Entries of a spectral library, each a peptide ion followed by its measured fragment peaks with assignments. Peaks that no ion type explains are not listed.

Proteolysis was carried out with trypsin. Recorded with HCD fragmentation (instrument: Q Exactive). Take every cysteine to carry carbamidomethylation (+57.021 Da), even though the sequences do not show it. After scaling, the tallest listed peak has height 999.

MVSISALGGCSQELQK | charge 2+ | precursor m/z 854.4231
- (129.1026,335) [y1-H2O]
- (130.0867,246) [y1-NH3]
- (147.1131,651) [y1]
- (203.1215,344) [a2]
- (231.1166,322) [b2]
- (272.1615,113) [internal ISA]
- (300.1372,372) [b3-H2O]
- (318.1486,271) [b3]
- (413.2261,126) [b4-H2O]
- (949.4421,249) [y8]
- (1006.4635,999) [y9]
- (1119.5502,419) [y10]
- (1190.5852,267) [y11]
- (1277.6185,511) [y12]
Conf.: secure